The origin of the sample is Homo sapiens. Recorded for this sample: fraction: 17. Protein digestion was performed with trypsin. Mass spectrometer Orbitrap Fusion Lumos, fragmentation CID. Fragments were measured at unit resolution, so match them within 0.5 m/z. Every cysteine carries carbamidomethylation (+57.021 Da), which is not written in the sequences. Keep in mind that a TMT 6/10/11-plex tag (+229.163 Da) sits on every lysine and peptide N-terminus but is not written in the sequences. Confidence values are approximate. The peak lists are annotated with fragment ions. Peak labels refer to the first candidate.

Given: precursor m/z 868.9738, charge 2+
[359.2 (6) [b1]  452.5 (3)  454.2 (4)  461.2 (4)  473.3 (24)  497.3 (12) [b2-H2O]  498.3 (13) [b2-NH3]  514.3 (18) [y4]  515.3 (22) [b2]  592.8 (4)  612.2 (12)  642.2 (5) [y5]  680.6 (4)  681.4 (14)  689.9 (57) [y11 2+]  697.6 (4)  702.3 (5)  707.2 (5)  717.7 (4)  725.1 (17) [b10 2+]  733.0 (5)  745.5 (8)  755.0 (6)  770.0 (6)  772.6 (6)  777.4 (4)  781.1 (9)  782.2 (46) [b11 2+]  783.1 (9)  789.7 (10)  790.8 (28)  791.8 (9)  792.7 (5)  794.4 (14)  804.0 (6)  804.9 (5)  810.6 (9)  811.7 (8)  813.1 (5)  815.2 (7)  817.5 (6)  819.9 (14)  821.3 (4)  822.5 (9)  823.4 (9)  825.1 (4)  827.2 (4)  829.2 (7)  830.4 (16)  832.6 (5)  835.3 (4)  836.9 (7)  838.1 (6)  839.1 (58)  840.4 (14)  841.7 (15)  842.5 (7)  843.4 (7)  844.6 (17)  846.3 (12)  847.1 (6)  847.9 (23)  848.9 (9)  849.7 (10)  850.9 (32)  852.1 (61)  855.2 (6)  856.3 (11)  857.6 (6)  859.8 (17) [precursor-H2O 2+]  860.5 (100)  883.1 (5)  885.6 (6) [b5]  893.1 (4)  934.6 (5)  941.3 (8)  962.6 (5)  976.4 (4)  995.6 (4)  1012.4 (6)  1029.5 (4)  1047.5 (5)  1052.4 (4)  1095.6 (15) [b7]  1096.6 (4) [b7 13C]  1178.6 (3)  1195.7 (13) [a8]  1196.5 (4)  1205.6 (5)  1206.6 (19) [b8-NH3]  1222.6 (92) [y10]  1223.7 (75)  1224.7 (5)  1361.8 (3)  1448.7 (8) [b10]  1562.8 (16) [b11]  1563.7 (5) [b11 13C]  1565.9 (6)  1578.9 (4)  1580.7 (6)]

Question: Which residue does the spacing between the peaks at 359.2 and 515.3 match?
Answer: The difference is 156.1, which corresponds to arginine (R), residue mass 156.1.

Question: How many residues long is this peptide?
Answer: A total of 12 residues.

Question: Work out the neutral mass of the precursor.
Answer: With 1.00728 as the proton mass, (m/z − 1.00728) × 2 = 1735.933 Da.

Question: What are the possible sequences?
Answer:
1. ERPLCPLQPQNR	0.99

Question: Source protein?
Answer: Clustered mitochondria protein homolog (CLUH, O75153), residues 196 to 207.

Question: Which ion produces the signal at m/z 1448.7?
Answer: m/z 1448.7, ion b10, the first 10 residues (ERPLCPLQPQ), charge 1+.